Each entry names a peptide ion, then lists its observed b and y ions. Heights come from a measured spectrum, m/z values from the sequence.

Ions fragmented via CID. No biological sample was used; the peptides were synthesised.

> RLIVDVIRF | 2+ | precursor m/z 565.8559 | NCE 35
166.086 <0.017> = y1
383.277 <0.017> = b3
435.271 <0.017> = y3
482.345 <0.051> = b4
483.316 <0.508> = b8^2+
534.340 <0.966> = y4
597.372 <1.000> = b5
649.367 <0.051> = y5
696.440 <0.186> = b6
748.435 <0.051> = y6
809.524 <0.153> = b7
861.519 <0.068> = y7
974.603 <0.102> = y8

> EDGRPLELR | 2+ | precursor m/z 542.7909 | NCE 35
175.119 <0.020> = y1
288.203 <0.310> = y2
314.195 <0.010> = y5^2+
420.756 <1.000> = y7^2+
458.199 <0.030> = b4
478.270 <0.080> = y8^2+
627.382 <0.120> = y5
668.336 <0.010> = b6
797.379 <0.230> = b7
910.463 <0.020> = b8

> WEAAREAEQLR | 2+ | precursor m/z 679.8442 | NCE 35
288.203 <0.040> = y2
316.129 <0.040> = b2
387.166 <0.030> = b3
416.262 <0.210> = y3
451.246 <0.020> = y7^2+
458.203 <0.020> = b4
486.765 <0.030> = y8^2+
522.283 <1.000> = y9^2+
536.246 <0.040> = b9^2+
545.304 <0.050> = y4
586.805 <0.060> = y10^2+
592.788 <0.040> = b10^2+
614.305 <0.080> = b5
616.341 <0.210> = y5
743.347 <0.080> = b6
745.384 <0.150> = y6
814.384 <0.060> = b7
901.485 <0.010> = y7
943.427 <0.270> = b8
972.522 <0.010> = y8
1043.559 <0.010> = y9
1071.485 <0.110> = b9
1184.569 <0.160> = b10

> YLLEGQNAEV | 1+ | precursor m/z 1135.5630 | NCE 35
432.209 <0.020> = y4
519.281 <0.030> = b4
560.267 <0.060> = y5
576.303 <0.030> = b5
617.289 <0.080> = y6
704.361 <0.260> = b6
746.332 <0.140> = y7
818.404 <0.170> = b7
859.416 <0.380> = y8
889.441 <0.630> = b8
1018.484 <1.000> = b9

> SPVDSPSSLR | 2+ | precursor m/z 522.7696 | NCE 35
175.119 <0.030> = y1
185.092 <0.100> = b2
280.164 <0.020> = y5^2+
284.160 <0.280> = b3
288.203 <0.020> = y2
323.680 <0.080> = y6^2+
375.235 <0.050> = y3
381.193 <0.030> = y7^2+
399.187 <0.430> = b4
430.727 <0.050> = y8^2+
462.267 <0.050> = y4
479.254 <0.450> = y9^2+
486.219 <0.240> = b5
559.320 <0.750> = y5
583.272 <0.010> = b6
646.352 <0.670> = y6
761.379 <1.000> = y7
860.447 <0.430> = y8
870.420 <0.030> = b9

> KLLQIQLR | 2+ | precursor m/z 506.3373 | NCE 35
175.119 <0.050> = y1
242.186 <0.100> = b2
288.203 <0.050> = y2
355.270 <0.090> = b3
385.748 <0.020> = y6^2+
416.262 <0.200> = y3
419.281 <0.010> = b7^2+
442.290 <0.020> = y7^2+
483.329 <0.090> = b4
529.346 <0.300> = y4
596.413 <0.050> = b5
657.404 <0.420> = y5
724.472 <0.030> = b6
770.488 <1.000> = y6
837.556 <0.050> = b7
883.572 <0.600> = y7

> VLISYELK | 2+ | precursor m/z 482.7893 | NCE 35
213.160 <0.560> = b2
260.197 <0.040> = y2
326.244 <0.110> = b3
376.713 <0.090> = y6^2+
389.239 <0.020> = y3
413.276 <0.040> = b4
433.255 <0.020> = y7^2+
552.303 <0.100> = y4
639.335 <0.530> = y5
705.382 <0.030> = b6
752.419 <1.000> = y6
818.466 <0.020> = b7
865.503 <0.070> = y7

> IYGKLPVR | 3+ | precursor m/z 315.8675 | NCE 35
175.119 <0.020> = y1
186.124 <0.130> = y3^2+
242.666 <0.060> = y4^2+
274.187 <0.090> = y2
277.155 <0.120> = b2
288.181 <0.050> = b5^2+
306.713 <0.050> = y5^2+
335.224 <0.820> = y6^2+
336.708 <0.020> = b6^2+
371.240 <0.140> = y3
416.756 <1.000> = y7^2+
462.271 <0.030> = b4
484.324 <0.060> = y4
575.355 <0.010> = b5

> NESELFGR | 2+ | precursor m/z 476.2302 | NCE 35
232.140 <0.140> = y2
244.093 <0.400> = b2
331.125 <0.060> = b3
379.209 <0.240> = y3
419.209 <0.040> = y7^2+
460.167 <0.090> = b4
492.293 <0.240> = y4
573.251 <0.080> = b5
621.336 <0.180> = y5
708.367 <1.000> = y6
720.320 <0.050> = b6

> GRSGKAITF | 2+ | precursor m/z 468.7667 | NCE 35
166.086 <0.150> = y1
214.130 <0.030> = b2
267.134 <0.630> = y2
279.161 <0.030> = b6^2+
301.162 <0.010> = b3
335.703 <0.190> = b7^2+
358.183 <0.020> = b4
362.205 <0.020> = y7^2+
380.218 <0.030> = y3
386.227 <0.480> = b8^2+
440.256 <0.020> = y8^2+
451.255 <0.250> = y4
486.278 <0.180> = b5
557.315 <0.180> = b6
579.350 <0.010> = y5
670.399 <1.000> = b7
723.404 <0.030> = y7
771.447 <0.060> = b8

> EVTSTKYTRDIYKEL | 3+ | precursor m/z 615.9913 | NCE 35
229.118 <0.033> = b2
261.145 <0.033> = y2
389.239 <0.017> = y3
519.285 <0.033> = y8^2+
533.780 <0.117> = b9^2+
552.303 <0.050> = y4
591.293 <0.033> = b10^2+
600.817 <0.150> = y9^2+
665.387 <0.150> = y5
715.388 <0.133> = y11^2+
729.367 <0.183> = b12^2+
758.904 <0.233> = y12^2+
793.415 <0.350> = b13^2+
809.404 <1.000> = b7
857.936 <0.183> = b14^2+
858.962 <0.050> = y14^2+

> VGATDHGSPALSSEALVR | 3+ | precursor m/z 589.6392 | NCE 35
175.119 <0.053> = y1
274.187 <0.211> = y2
337.695 <0.053> = y6^2+
363.164 <0.070> = b8^2+
381.211 <0.158> = y7^2+
387.271 <0.333> = y3
411.691 <0.035> = b9^2+
437.753 <0.193> = y8^2+
447.209 <0.211> = b10^2+
458.309 <0.772> = y4
503.751 <0.895> = b11^2+
521.798 <0.368> = y10^2+
547.267 <0.509> = b12^2+
581.268 <0.070> = b6
655.305 <0.597> = b14^2+
674.383 <0.684> = y6
690.823 <0.509> = b15^2+
719.868 <0.018> = y14^2+
725.321 <0.404> = b8
747.365 <0.491> = b16^2+
761.415 <1.000> = y7
770.392 <0.053> = y15^2+
796.899 <0.404> = b17^2+
805.910 <0.105> = y16^2+
834.421 <0.123> = y17^2+
874.499 <0.140> = y8
893.411 <0.316> = b10
1006.495 <0.246> = b11
1093.527 <0.053> = b12

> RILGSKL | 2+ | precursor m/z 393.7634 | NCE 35
132.102 <0.080> = y1
260.197 <0.070> = y2
264.169 <0.010> = b5^2+
270.192 <0.070> = b2
315.713 <0.040> = y6^2+
328.216 <0.090> = b6^2+
347.229 <0.020> = y3
383.277 <0.240> = b3
404.250 <0.030> = y4
440.298 <0.190> = b4
517.334 <0.030> = y5
527.330 <1.000> = b5
630.419 <0.020> = y6
655.425 <0.410> = b6

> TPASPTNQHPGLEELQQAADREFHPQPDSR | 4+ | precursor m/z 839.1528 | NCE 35
262.151 <0.120> = y2
270.145 <0.020> = b3
350.175 <0.030> = y6^2+
357.177 <0.040> = b4
418.704 <0.020> = y7^2+
423.543 <0.020> = y10^3+
467.723 <0.020> = b9^2+
474.231 <0.020> = y4
492.238 <0.060> = y8^2+
551.929 <0.020> = y14^3+
594.615 <0.020> = y15^3+
602.289 <0.010> = y5
634.810 <0.110> = y10^2+
665.823 <0.020> = b13^2+
692.324 <0.020> = y11^2+
699.342 <0.120> = y6
718.338 <0.020> = y18^3+
727.842 <0.020> = y12^2+
730.344 <0.030> = b14^2+
748.033 <0.020> = b21^3+
756.033 <0.020> = y19^3+
763.361 <0.070> = y13^2+
775.040 <0.050> = y20^3+
786.886 <0.050> = b15^2+
797.379 <0.020> = b8
807.391 <0.380> = y21^3+
827.390 <0.100> = y14^2+
853.077 <0.050> = y22^3+
885.756 <0.080> = b24^3+
891.419 <0.030> = y15^2+
895.764 <0.020> = y23^3+
914.945 <0.020> = b17^2+
918.107 <0.030> = b25^3+
933.778 <0.020> = y24^3+
934.438 <0.100> = b9
947.961 <0.050> = y16^2+
960.794 <0.050> = b26^3+
967.461 <0.090> = y25^3+
983.469 <0.010> = y8
985.982 <0.010> = b19^2+
999.811 <1.000> = y26^3+
1012.483 <0.040> = y17^2+
1028.822 <0.410> = y27^3+
1031.490 <1.000> = b10
1043.495 <0.020> = b20^2+
1052.501 <0.310> = y28^3+
1060.497 <0.010> = b29^3+
1077.004 <0.040> = y18^2+
1121.546 <0.010> = b21^2+
1133.546 <0.020> = y19^2+
1162.057 <0.040> = y20^2+
1186.067 <0.060> = b22^2+
1201.596 <0.020> = b12
1210.583 <0.200> = y21^2+
1259.601 <0.040> = b23^2+
1279.113 <0.030> = y22^2+
1328.131 <0.070> = b24^2+